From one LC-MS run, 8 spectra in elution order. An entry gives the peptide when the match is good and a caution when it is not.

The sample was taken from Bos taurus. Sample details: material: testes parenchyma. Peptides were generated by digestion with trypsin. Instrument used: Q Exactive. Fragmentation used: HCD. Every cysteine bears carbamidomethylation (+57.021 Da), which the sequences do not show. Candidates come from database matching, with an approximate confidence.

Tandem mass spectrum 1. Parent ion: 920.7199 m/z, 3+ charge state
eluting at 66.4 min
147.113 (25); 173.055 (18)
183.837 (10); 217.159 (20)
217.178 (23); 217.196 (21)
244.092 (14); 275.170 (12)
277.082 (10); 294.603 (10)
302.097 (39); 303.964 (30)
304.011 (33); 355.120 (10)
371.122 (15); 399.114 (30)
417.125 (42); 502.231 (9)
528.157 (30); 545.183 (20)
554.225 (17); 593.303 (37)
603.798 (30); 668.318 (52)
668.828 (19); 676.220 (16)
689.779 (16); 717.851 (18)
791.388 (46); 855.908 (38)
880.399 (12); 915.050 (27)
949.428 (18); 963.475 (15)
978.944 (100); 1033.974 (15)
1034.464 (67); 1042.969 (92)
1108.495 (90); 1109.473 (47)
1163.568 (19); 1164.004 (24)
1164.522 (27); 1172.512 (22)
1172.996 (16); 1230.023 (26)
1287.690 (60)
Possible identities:
1. N(deam)GEDQMQDMEFVETRPSGDGNFQK - 99%
Formula: C113H170N32O45S2; Backbone bonds with an ion: 15 of 23; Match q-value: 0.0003
Fragment assignments:
147.113 (25) "y1"; 173.055 (18) "b2"
183.837 (10) "?"; 217.159 (20) "?"
217.178 (23) "?"; 217.196 (21) "?"
244.092 (14) "internal DQ"; 275.170 (12) "y2"
277.082 (10) "?"; 294.603 (10) "?"
302.097 (39) "b3"; 303.964 (30) "?"
304.011 (33) "?"; 355.120 (10) "?"
371.122 (15) "?"; 399.114 (30) "b4-H2O"
417.125 (42) "b4"; 502.231 (9) "?"
528.157 (30) "b5-NH3"; 545.183 (20) "b5"
554.225 (17) "?"; 593.303 (37) "y5"
603.798 (30) "y11^2+"; 668.318 (52) "y12^2+"
668.828 (19) "?"; 676.220 (16) "b6"
689.779 (16) "?"; 717.851 (18) "y13^2+"
791.388 (46) "y14^2+"; 855.908 (38) "y15^2+"
880.399 (12) "?"; 915.050 (27) "prec-NH3^3+"
949.428 (18) "y9"; 963.475 (15) "?"
978.944 (100) "y17^2+"; 1033.974 (15) "y18-H2O^2+"
1034.464 (67) "y18-NH3^2+"; 1042.969 (92) "y18^2+"
1108.495 (90) "y19^2+"; 1109.473 (47) "?"
1163.568 (19) "?"; 1164.004 (24) "y20-NH3^2+"
1164.522 (27) "?"; 1172.512 (22) "y20^2+"
1172.996 (16) "?"; 1230.023 (26) "y21^2+"
1287.690 (60) "?"

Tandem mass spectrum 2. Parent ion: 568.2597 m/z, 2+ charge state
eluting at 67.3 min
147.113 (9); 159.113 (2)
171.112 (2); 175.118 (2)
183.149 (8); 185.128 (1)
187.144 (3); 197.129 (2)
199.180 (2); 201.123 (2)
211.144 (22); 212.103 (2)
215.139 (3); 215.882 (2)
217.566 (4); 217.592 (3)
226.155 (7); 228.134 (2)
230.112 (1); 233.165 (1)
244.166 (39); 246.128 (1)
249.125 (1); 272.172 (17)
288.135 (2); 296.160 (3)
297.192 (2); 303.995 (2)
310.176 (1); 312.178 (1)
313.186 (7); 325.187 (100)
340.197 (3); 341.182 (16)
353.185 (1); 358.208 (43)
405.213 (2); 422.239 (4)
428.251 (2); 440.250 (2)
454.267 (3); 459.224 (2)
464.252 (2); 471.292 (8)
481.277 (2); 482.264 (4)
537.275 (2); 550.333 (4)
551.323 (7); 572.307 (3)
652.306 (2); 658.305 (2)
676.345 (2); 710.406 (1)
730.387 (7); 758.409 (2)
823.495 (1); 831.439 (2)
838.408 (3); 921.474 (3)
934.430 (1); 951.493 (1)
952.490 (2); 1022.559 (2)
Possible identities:
1. ESCSVYVYK as its M+1 isotope - 35%
2. other - 65%
Fragment assignments:
147.113 (9) "y1"; 159.113 (2) "?"
171.112 (2) "?"; 175.118 (2) "?"
183.149 (8) "?"; 185.128 (1) "?"
187.144 (3) "?"; 197.129 (2) "?"
199.180 (2) "?"; 201.123 (2) "?"
211.144 (22) "?"; 212.103 (2) "?"
215.139 (3) "?"; 215.882 (2) "?"
217.566 (4) "?"; 217.592 (3) "?"
226.155 (7) "?"; 228.134 (2) "?"
230.112 (1) "?"; 233.165 (1) "?"
244.166 (39) "?"; 246.128 (1) "?"
249.125 (1) "?"; 272.172 (17) "?"
288.135 (2) "?"; 296.160 (3) "?"
297.192 (2) "?"; 303.995 (2) "?"
310.176 (1) "y2"; 312.178 (1) "?"
313.186 (7) "?"; 325.187 (100) "?"
340.197 (3) "?"; 341.182 (16) "?"
353.185 (1) "?"; 358.208 (43) "?"
405.213 (2) "?"; 422.239 (4) "?"
428.251 (2) "?"; 440.250 (2) "?"
454.267 (3) "?"; 459.224 (2) "?"
464.252 (2) "?"; 471.292 (8) "?"
481.277 (2) "?"; 482.264 (4) "?"
537.275 (2) "?"; 550.333 (4) "?"
551.323 (7) "?"; 572.307 (3) "y4"
652.306 (2) "?"; 658.305 (2) "?"
676.345 (2) "?"; 710.406 (1) "?"
730.387 (7) "?"; 758.409 (2) "y6"
823.495 (1) "?"; 831.439 (2) "?"
838.408 (3) "?"; 921.474 (3) "?"
934.430 (1) "?"; 951.493 (1) "?"
952.490 (2) "?"; 1022.559 (2) "?"

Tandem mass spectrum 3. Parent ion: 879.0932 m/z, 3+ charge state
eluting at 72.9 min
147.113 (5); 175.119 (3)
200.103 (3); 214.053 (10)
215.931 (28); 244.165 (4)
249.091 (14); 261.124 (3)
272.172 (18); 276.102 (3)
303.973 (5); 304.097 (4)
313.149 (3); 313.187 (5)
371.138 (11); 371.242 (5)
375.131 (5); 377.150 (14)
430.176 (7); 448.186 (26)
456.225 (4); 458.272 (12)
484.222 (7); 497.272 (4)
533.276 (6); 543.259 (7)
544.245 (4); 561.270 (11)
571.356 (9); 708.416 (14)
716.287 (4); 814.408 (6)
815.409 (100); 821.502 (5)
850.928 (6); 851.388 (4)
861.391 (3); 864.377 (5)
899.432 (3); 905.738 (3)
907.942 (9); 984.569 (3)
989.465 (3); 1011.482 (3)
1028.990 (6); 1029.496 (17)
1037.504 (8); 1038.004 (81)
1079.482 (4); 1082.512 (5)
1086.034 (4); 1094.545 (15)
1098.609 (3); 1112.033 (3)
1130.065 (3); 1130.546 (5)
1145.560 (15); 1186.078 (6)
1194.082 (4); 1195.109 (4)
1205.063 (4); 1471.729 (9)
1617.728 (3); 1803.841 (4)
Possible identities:
1. TM(ox)QALPYNTQGN(deam)SNNYLHLSVPR - 50%
2. TM(ox)QALPYNTQGNSN(deam)NYLHLSVPR - 40%
The site of the modification is ambiguous.
Fragment assignments (first sequence):
147.113 (5) "?"; 175.119 (3) "y1"
200.103 (3) "internal QA"; 214.053 (10) "?"
215.931 (28) "?"; 244.165 (4) "?"
249.091 (14) "b2"; 261.124 (3) "internal PY"
272.172 (18) "y2"; 276.102 (3) "internal M(ox)Q"
303.973 (5) "?"; 304.097 (4) "?"
313.149 (3) "b3-CH4SO"; 313.187 (5) "internal QAL"
371.138 (11) "?"; 371.242 (5) "y3"
375.131 (5) "?"; 377.150 (14) "b3"
430.176 (7) "b4-H2O"; 448.186 (26) "b4"
456.225 (4) "?"; 458.272 (12) "y4"
484.222 (7) "?"; 497.272 (4) "b5-CH4SO"
533.276 (6) "a5"; 543.259 (7) "b5-H2O"
544.245 (4) "b5-NH3"; 561.270 (11) "b5"
571.356 (9) "y5"; 708.416 (14) "y6"
716.287 (4) "?"; 814.408 (6) "?"
815.409 (100) "?"; 821.502 (5) "y7"
850.928 (6) "y15^2+"; 851.388 (4) "?"
861.391 (3) "?"; 864.377 (5) "?"
899.432 (3) "y16-NH3^2+"; 905.738 (3) "?"
907.942 (9) "y16^2+"; 984.569 (3) "y8"
989.465 (3) "y17^2+"; 1011.482 (3) "?"
1028.990 (6) "y18-H2O^2+"; 1029.496 (17) "y18-NH3^2+"
1037.504 (8) "?"; 1038.004 (81) "y18^2+"
1079.482 (4) "?"; 1082.512 (5) "?"
1086.034 (4) "y19-NH3^2+"; 1094.545 (15) "y19^2+"
1098.609 (3) "y9"; 1112.033 (3) "?"
1130.065 (3) "y20^2+"; 1130.546 (5) "?"
1145.560 (15) "?"; 1186.078 (6) "?"
1194.082 (4) "y21^2+"; 1195.109 (4) "?"
1205.063 (4) "?"; 1471.729 (9) "y13"
1617.728 (3) "?"; 1803.841 (4) "?"

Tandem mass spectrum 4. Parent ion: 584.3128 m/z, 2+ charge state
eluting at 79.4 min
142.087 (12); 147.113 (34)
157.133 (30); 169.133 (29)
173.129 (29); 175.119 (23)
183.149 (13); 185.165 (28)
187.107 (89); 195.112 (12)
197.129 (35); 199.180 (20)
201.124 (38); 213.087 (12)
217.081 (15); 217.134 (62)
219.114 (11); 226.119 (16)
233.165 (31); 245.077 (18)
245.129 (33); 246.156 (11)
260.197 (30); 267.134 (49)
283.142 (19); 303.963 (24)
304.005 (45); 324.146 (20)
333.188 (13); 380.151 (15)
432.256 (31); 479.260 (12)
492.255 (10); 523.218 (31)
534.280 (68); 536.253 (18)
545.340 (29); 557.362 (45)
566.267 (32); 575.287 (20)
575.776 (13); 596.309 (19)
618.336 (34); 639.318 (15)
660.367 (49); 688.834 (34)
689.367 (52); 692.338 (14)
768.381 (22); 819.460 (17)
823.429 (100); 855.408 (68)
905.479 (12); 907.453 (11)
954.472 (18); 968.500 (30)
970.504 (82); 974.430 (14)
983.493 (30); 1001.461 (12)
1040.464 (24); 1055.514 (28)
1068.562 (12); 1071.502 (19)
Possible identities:
1. VPFYDLVSAR as its M+1 isotope - 90%
Formula: C55H83N13O15; Backbone bonds with an ion: 9 of 9; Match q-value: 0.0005
Fragment assignments:
142.087 (12) "?"; 147.113 (34) "?"
157.133 (30) "?"; 169.133 (29) "a2"
173.129 (29) "?"; 175.119 (23) "y1"
183.149 (13) "?"; 185.165 (28) "?"
187.107 (89) "?"; 195.112 (12) "?"
197.129 (35) "b2"; 199.180 (20) "?"
201.124 (38) "?"; 213.087 (12) "?"
217.081 (15) "?"; 217.134 (62) "?"
219.114 (11) "?"; 226.119 (16) "?"
233.165 (31) "?"; 245.077 (18) "?"
245.129 (33) "?"; 246.156 (11) "y2"
260.197 (30) "?"; 267.134 (49) "?"
283.142 (19) "?"; 303.963 (24) "?"
304.005 (45) "?"; 324.146 (20) "?"
333.188 (13) "y3"; 380.151 (15) "?"
432.256 (31) "y4"; 479.260 (12) "?"
492.255 (10) "?"; 523.218 (31) "internal PFYD"
534.280 (68) "y9^2+"; 536.253 (18) "?"
545.340 (29) "y5"; 557.362 (45) "?"
566.267 (32) "?"; 575.287 (20) "?"
575.776 (13) "?"; 596.309 (19) "?"
618.336 (34) "?"; 639.318 (15) "?"
660.367 (49) "y6"; 688.834 (34) "?"
689.367 (52) "?"; 692.338 (14) "?"
768.381 (22) "?"; 819.460 (17) "?"
823.429 (100) "y7"; 855.408 (68) "?"
905.479 (12) "?"; 907.453 (11) "?"
954.472 (18) "?"; 968.500 (30) "?"
970.504 (82) "y8"; 974.430 (14) "?"
983.493 (30) "?"; 1001.461 (12) "?"
1040.464 (24) "?"; 1055.514 (28) "?"
1068.562 (12) "?"; 1071.502 (19) "?"

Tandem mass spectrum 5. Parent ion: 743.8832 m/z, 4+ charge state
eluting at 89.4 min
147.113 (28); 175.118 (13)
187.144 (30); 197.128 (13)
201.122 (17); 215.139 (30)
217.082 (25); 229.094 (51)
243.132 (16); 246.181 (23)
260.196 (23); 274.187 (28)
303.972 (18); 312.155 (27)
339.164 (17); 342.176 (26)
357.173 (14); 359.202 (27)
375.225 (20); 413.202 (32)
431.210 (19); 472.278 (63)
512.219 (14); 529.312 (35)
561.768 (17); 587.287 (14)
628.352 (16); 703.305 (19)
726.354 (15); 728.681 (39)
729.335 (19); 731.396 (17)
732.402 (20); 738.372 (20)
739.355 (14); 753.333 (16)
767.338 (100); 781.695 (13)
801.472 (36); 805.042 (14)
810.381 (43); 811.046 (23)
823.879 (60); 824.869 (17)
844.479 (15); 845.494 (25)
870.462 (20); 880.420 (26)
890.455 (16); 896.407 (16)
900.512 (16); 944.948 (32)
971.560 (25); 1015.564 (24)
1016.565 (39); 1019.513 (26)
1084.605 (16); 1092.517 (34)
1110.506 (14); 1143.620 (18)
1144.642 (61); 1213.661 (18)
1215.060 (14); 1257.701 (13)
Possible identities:
1. NPPSARN(deam)GGHETDAQILELNQQLLDLK - 65%
2. N(deam)PPSARNGGHETDAQILELNQQLLDLK - 10%
3. other - 25%
The site of the modification is ambiguous.
Fragment assignments (first sequence):
147.113 (28) "y1"; 175.118 (13) "?"
187.144 (30) "?"; 197.128 (13) "?"
201.122 (17) "?"; 215.139 (30) "?"
217.082 (25) "?"; 229.094 (51) "?"
243.132 (16) "?"; 246.181 (23) "?"
260.196 (23) "y2"; 274.187 (28) "?"
303.972 (18) "?"; 312.155 (27) "?"
339.164 (17) "?"; 342.176 (26) "?"
357.173 (14) "?"; 359.202 (27) "?"
375.225 (20) "y3"; 413.202 (32) "?"
431.210 (19) "?"; 472.278 (63) "?"
512.219 (14) "?"; 529.312 (35) "?"
561.768 (17) "?"; 587.287 (14) "b17^3+"
628.352 (16) "?"; 703.305 (19) "b14^2+"
726.354 (15) "?"; 728.681 (39) "?"
729.335 (19) "?"; 731.396 (17) "?"
732.402 (20) "?"; 738.372 (20) "?"
739.355 (14) "?"; 753.333 (16) "?"
767.338 (100) "b15^2+"; 781.695 (13) "?"
801.472 (36) "?"; 805.042 (14) "?"
810.381 (43) "?"; 811.046 (23) "?"
823.879 (60) "b16^2+"; 824.869 (17) "?"
844.479 (15) "?"; 845.494 (25) "?"
870.462 (20) "?"; 880.420 (26) "b17^2+"
890.455 (16) "?"; 896.407 (16) "?"
900.512 (16) "?"; 944.948 (32) "b18^2+"
971.560 (25) "y8"; 1015.564 (24) "?"
1016.565 (39) "?"; 1019.513 (26) "?"
1084.605 (16) "?"; 1092.517 (34) "?"
1110.506 (14) "?"; 1143.620 (18) "?"
1144.642 (61) "?"; 1213.661 (18) "y10"
1215.060 (14) "?"; 1257.701 (13) "?"

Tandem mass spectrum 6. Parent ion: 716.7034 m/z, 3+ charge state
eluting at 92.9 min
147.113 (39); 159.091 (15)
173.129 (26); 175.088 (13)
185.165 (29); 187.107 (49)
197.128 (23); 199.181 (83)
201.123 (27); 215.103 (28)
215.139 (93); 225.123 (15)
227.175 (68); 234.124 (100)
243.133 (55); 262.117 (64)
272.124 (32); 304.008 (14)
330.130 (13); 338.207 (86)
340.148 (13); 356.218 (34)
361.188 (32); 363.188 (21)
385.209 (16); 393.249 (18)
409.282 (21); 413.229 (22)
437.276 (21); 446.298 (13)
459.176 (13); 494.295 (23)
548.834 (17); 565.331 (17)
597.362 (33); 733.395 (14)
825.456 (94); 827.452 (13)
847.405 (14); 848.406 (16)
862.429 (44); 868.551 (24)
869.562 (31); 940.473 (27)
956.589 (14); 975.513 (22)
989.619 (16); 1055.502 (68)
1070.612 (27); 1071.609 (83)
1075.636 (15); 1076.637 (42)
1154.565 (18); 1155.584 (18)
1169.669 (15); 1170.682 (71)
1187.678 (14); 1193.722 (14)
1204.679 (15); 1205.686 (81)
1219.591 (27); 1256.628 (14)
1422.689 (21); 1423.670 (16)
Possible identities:
1. EILVGDVGQT(-h2o)VDDPYATFVK - 60%
2. EILVGD(-h2o)VGQTVDDPYATFVK - 25%
3. other - 15%
The site of the modification is ambiguous.
Fragment assignments (first sequence):
147.113 (39) "y1"; 159.091 (15) "?"
173.129 (26) "?"; 175.088 (13) "?"
185.165 (29) "?"; 187.107 (49) "?"
197.128 (23) "y3^2+"; 199.181 (83) "?"
201.123 (27) "?"; 215.103 (28) "?"
215.139 (93) "a2"; 225.123 (15) "b2-H2O"
227.175 (68) "?"; 234.124 (100) "?"
243.133 (55) "b2"; 262.117 (64) "?"
272.124 (32) "internal VGD"; 304.008 (14) "?"
330.130 (13) "internal VDD"; 338.207 (86) "b3-H2O"
340.148 (13) "?"; 356.218 (34) "b3"
361.188 (32) "?"; 363.188 (21) "?"
385.209 (16) "internal LVGD"; 393.249 (18) "y3"
409.282 (21) "?"; 413.229 (22) "y7^2+"
437.276 (21) "b4-H2O"; 446.298 (13) "?"
459.176 (13) "?"; 494.295 (23) "y4"
548.834 (17) "?"; 565.331 (17) "y5"
597.362 (33) "?"; 733.395 (14) "?"
825.456 (94) "y7"; 827.452 (13) "?"
847.405 (14) "y16^2+"; 848.406 (16) "?"
862.429 (44) "?"; 868.551 (24) "?"
869.562 (31) "?"; 940.473 (27) "y8"
956.589 (14) "?"; 975.513 (22) "?"
989.619 (16) "?"; 1055.502 (68) "y9"
1070.612 (27) "?"; 1071.609 (83) "?"
1075.636 (15) "?"; 1076.637 (42) "?"
1154.565 (18) "y10"; 1155.584 (18) "?"
1169.669 (15) "?"; 1170.682 (71) "?"
1187.678 (14) "?"; 1193.722 (14) "?"
1204.679 (15) "?"; 1205.686 (81) "?"
1219.591 (27) "y11-H2O"; 1256.628 (14) "?"
1422.689 (21) "y13"; 1423.670 (16) "?"

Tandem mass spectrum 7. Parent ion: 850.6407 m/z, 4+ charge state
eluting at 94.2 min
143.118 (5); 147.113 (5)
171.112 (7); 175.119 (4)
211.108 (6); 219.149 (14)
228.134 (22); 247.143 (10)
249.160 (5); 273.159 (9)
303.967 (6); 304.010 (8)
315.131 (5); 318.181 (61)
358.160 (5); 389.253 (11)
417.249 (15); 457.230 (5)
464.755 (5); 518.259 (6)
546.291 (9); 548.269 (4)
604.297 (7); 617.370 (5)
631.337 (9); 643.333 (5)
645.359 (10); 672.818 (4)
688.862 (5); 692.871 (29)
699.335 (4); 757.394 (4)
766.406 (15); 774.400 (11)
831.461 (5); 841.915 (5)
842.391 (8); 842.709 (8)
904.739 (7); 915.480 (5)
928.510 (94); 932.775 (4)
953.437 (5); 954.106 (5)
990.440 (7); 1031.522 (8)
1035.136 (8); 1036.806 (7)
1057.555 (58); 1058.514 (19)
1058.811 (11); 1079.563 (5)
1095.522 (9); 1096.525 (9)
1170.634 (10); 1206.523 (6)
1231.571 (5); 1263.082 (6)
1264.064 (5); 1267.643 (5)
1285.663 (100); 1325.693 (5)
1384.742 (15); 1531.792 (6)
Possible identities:
1. VQADQFWLSFEGRPM(ox)DDEHPLEEYGLM(ox)K - 20%
2. VQADQFWLSFEGRP(ox)MDDEHPLEEYGLM(ox)K - 10%
3. VQADQFWLSFEGRPM(ox)DDEHP(ox)LEEYGLMK - 5%
4. other - 65%
The site of the modification is ambiguous.
Fragment assignments (first sequence):
143.118 (5) "?"; 147.113 (5) "y1"
171.112 (7) "?"; 175.119 (4) "?"
211.108 (6) "b2-NH3"; 219.149 (14) "?"
228.134 (22) "b2"; 247.143 (10) "?"
249.160 (5) "?"; 273.159 (9) "?"
303.967 (6) "?"; 304.010 (8) "?"
315.131 (5) "?"; 318.181 (61) "?"
358.160 (5) "?"; 389.253 (11) "?"
417.249 (15) "?"; 457.230 (5) "?"
464.755 (5) "?"; 518.259 (6) "?"
546.291 (9) "?"; 548.269 (4) "y9^2+"
604.297 (7) "?"; 617.370 (5) "?"
631.337 (9) "?"; 643.333 (5) "?"
645.359 (10) "?"; 672.818 (4) "y11-NH3^2+"
688.862 (5) "?"; 692.871 (29) "?"
699.335 (4) "?"; 757.394 (4) "?"
766.406 (15) "?"; 774.400 (11) "?"
831.461 (5) "?"; 841.915 (5) "?"
842.391 (8) "y21^3+"; 842.709 (8) "?"
904.739 (7) "?"; 915.480 (5) "?"
928.510 (94) "?"; 932.775 (4) "?"
953.437 (5) "y23^3+"; 954.106 (5) "?"
990.440 (7) "?"; 1031.522 (8) "?"
1035.136 (8) "?"; 1036.806 (7) "?"
1057.555 (58) "?"; 1058.514 (19) "b9-NH3"
1058.811 (11) "?"; 1079.563 (5) "?"
1095.522 (9) "y9"; 1096.525 (9) "y9 isotope"
1170.634 (10) "?"; 1206.523 (6) "y20^2+"
1231.571 (5) "?"; 1263.082 (6) "y21^2+"
1264.064 (5) "?"; 1267.643 (5) "?"
1285.663 (100) "?"; 1325.693 (5) "?"
1384.742 (15) "?"; 1531.792 (6) "?"

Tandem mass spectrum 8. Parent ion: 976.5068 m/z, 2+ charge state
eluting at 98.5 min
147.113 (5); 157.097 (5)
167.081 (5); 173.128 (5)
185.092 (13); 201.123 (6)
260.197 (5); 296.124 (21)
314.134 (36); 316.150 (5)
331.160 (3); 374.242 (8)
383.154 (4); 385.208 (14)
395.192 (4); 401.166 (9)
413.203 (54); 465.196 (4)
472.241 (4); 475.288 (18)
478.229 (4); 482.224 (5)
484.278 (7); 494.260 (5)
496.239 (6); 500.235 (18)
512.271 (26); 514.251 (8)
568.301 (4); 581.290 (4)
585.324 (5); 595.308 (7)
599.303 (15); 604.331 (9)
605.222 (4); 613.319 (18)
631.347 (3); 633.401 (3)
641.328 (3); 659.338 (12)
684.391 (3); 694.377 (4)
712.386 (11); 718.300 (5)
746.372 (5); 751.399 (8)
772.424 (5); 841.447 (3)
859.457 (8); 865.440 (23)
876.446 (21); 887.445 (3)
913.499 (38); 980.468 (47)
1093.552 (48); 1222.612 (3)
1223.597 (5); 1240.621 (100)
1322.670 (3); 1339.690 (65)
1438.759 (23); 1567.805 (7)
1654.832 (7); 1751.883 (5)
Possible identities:
1. ISPSEVVFLDNFETNLK - 99%
Formula: C89H138N20O29; Backbone bonds with an ion: 15 of 16; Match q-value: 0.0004
Fragment assignments:
147.113 (5) "y1"; 157.097 (5) "internal SP-CO"
167.081 (5) "internal SP-H2O"; 173.128 (5) "a2"
185.092 (13) "internal SP"; 201.123 (6) "b2"
260.197 (5) "y2"; 296.124 (21) "internal PSE-H2O"
314.134 (36) "internal PSE"; 316.150 (5) "internal SEV"
331.160 (3) "?"; 374.242 (8) "y3"
383.154 (4) "?"; 385.208 (14) "b4"
395.192 (4) "?"; 401.166 (9) "internal SPSE"
413.203 (54) "internal PSEV"; 465.196 (4) "?"
472.241 (4) "?"; 475.288 (18) "y4"
478.229 (4) "?"; 482.224 (5) "y8-NH3^2+"
484.278 (7) "?"; 494.260 (5) "?"
496.239 (6) "b5-H2O"; 500.235 (18) "?"
512.271 (26) "internal PSEVV"; 514.251 (8) "b5"
568.301 (4) "?"; 581.290 (4) "?"
585.324 (5) "a6"; 595.308 (7) "b6-H2O"
599.303 (15) "?"; 604.331 (9) "y5"
605.222 (4) "?"; 613.319 (18) "b6"
631.347 (3) "?"; 633.401 (3) "?"
641.328 (3) "?"; 659.338 (12) "internal PSEVVF"
684.391 (3) "a7"; 694.377 (4) "b7-H2O"
712.386 (11) "b7"; 718.300 (5) "?"
746.372 (5) "?"; 751.399 (8) "y6"
772.424 (5) "?"; 841.447 (3) "b8-H2O"
859.457 (8) "b8"; 865.440 (23) "y7"
876.446 (21) "y15^2+"; 887.445 (3) "?"
913.499 (38) "?"; 980.468 (47) "y8"
1093.552 (48) "y9"; 1222.612 (3) "y10-H2O"
1223.597 (5) "y10-NH3"; 1240.621 (100) "y10"
1322.670 (3) "y11-NH3"; 1339.690 (65) "y11"
1438.759 (23) "y12"; 1567.805 (7) "y13"
1654.832 (7) "y14"; 1751.883 (5) "y15"